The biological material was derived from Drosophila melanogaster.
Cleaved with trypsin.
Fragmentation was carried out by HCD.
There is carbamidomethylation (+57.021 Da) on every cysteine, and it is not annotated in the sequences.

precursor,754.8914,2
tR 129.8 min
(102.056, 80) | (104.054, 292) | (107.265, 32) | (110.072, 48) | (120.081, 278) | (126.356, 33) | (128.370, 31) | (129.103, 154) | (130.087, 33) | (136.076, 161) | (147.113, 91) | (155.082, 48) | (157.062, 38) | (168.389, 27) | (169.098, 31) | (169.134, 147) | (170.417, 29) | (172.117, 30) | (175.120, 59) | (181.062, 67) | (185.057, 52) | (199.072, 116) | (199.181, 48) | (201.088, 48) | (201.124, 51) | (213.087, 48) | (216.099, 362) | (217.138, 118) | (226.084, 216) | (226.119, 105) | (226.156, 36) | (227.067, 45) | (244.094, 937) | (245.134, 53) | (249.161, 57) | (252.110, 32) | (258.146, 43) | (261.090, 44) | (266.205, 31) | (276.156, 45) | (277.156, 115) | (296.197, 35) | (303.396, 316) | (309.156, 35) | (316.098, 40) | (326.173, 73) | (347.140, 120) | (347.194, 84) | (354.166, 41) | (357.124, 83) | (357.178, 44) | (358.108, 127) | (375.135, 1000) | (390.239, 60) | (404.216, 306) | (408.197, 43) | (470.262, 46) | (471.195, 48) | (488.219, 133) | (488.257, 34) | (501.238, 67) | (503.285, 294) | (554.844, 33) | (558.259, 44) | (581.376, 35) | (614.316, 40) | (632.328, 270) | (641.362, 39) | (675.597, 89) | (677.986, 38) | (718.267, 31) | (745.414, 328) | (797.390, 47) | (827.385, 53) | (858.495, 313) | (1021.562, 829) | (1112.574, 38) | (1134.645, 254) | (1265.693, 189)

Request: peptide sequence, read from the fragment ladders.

Charge 2+ and m/z 754.8914 put the neutral mass of the precursor at 1507.768 Da.

y ladder (C-terminus first), start = water + proton (19.018):
y1 147.113: +128.095 = K
y2 276.156: +129.043 = E
y3 347.194: +71.038 = A
y4 404.216: +57.022 = G
y5 503.285: +99.069 = V
y6 632.328: +129.043 = E
y7 745.414: +113.086 = L/I
y8 858.495: +113.081 = L/I
y9 1021.562: +163.067 = Y
y10 1134.645: +113.083 = L/I
y11 1265.693: +131.048 = M
MH+ - last y ion: 243.08 = a gap, perhaps D + Q, or E + N, or G + W

Series: b; read from: N-terminus; start: a proton (1.007):
b2 244.094: +243.087 = a gap, perhaps D + Q, or E + N, or G + W
b3 375.135: +131.041 = M
b4 488.219: +113.084 = L/I

These singly charged ions give only part of the sequence: (243.087 Da)MLYLLEVGAEK. Any L could be I.

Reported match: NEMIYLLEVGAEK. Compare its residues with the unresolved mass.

NE weighs 243.086, for the gap of 243.087.
Whole peptide: calculated 1507.759 Da, measured 1507.768.

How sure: 0.99
Ions assigned: imm(E) at 102.06; imm(M) at 104.05; y1-H2O at 129.10; y1-NH3 at 130.09; imm(Y) at 136.08; y1 at 147.11; int AE at 201.09; a2 at 216.10; int MI-CO at 217.14; b2-H2O at 226.08; b2-NH3 at 227.07; b2 at 244.09; int MI at 245.13; int IY-CO at 249.16; y2-H2O at 258.15; int EM at 261.09; y2 at 276.16; int IY at 277.16; a3 at 347.14; y3 at 347.19; b3-H2O at 357.12; int EVGA at 357.18; b3-NH3 at 358.11; b3 at 375.14; int IYL at 390.24; y4 at 404.22; int MIY at 408.20; b4-NH3 at 471.20; b4 at 488.22; y5 at 503.29; y6-H2O at 614.32; y6 at 632.33; y7 at 745.41; y8 at 858.50; y9 at 1021.56; y10 at 1134.65; y11 at 1265.69